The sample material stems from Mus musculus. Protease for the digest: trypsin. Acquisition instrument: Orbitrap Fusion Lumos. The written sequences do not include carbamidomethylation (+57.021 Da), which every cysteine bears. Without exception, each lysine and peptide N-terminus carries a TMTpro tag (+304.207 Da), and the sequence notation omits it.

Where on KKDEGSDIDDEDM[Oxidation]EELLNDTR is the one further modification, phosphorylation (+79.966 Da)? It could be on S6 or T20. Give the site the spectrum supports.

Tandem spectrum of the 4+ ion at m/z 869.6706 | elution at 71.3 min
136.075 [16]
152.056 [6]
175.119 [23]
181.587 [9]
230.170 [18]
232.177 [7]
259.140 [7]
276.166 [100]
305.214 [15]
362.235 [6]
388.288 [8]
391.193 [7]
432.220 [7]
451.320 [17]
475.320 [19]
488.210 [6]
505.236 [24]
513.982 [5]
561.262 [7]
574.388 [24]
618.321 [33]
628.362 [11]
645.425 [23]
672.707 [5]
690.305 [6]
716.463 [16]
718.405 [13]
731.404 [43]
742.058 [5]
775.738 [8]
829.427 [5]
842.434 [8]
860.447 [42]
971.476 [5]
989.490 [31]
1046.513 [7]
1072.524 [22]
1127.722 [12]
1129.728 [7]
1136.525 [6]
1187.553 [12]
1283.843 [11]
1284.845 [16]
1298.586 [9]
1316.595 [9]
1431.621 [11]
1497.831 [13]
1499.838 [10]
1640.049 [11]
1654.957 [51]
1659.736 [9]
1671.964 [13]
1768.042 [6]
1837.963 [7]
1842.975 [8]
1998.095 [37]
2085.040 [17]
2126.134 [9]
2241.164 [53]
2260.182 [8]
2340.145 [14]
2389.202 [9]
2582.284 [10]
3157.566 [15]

Site = S6; peptide = KKDEGS[Phospho]DIDDEDM[Oxidation]EELLNDTR. Take y2 at 276.166, y6 at 731.404 and y7 at 860.447: this evidence fits S6 and not T20.

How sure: 99%
Ion assignments:
mz,ion
175.119,y1
259.140,y2-NH3
276.166,y2
305.214,whole tag
391.193,y3
488.210,y4-NH3
505.236,y4
618.321,y5
731.404,y6
842.434,y7-H2O
860.447,y7
971.476,y8-H2O
989.490,y8
1072.524,y9-CH4SO
1136.525,y9
1187.553,y10-CH4SO
1284.845,b3
1316.595,y11-CH4SO
1431.621,y12-CH4SO
1654.957,b7-H3PO4
1659.736,y14-CH4SO
1768.042,b8-H3PO4
1998.095,b10-H3PO4
2340.145,b12
2389.202,b13-H3PO4